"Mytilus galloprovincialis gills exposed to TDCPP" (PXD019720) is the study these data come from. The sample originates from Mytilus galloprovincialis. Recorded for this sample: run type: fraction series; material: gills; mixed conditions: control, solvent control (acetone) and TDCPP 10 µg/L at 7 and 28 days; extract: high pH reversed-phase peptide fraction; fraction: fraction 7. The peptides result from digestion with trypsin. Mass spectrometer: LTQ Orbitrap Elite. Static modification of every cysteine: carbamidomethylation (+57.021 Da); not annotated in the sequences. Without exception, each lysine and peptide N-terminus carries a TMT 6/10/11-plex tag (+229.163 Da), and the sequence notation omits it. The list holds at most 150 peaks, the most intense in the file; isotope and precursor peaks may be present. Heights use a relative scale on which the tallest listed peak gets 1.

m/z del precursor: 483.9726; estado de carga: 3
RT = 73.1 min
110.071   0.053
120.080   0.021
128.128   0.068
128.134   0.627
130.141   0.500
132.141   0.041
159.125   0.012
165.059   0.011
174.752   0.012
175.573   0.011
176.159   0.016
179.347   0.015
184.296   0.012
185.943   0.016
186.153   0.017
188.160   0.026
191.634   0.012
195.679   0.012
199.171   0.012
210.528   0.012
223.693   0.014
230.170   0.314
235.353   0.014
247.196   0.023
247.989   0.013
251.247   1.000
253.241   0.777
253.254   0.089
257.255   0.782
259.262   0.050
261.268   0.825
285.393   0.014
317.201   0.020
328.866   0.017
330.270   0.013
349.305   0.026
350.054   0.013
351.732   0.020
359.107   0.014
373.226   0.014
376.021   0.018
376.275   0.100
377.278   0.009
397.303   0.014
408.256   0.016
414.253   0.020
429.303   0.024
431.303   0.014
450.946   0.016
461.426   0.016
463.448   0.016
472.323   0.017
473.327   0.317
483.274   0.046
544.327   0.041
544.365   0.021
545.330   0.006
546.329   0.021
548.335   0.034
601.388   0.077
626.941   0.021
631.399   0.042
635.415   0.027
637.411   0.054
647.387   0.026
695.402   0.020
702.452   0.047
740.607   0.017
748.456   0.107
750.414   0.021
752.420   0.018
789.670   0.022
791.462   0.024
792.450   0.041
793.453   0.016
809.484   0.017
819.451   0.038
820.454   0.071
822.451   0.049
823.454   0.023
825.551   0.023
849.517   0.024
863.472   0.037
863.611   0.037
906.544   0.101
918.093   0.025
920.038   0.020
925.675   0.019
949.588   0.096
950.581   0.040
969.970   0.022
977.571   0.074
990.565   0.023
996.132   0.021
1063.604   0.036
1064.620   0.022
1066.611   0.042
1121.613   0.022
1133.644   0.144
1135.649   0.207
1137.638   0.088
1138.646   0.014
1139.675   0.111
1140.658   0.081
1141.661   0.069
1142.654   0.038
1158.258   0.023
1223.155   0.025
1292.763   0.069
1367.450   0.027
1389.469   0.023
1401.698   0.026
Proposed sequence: KDFGAPK
Confidence: very likely, 90%
Error: -0.0 ppm | Explained intensity: 29% | Bond coverage: 6 of 6 | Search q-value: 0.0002 | Order not shown by the fragments: none
Peak assignments:
128.134,reporter ion
130.141,reporter ion
473.327,y2
230.170,cleaved tag
748.456,y5
906.544,b4
376.275,y1
949.588,a5
601.388,y4
977.571,b5
128.128,reporter ion
702.452,b2
863.472,y6
849.517,b3
120.080,immonium F
544.365,y3
351.732,b2(2+)
377.278,y1 M+1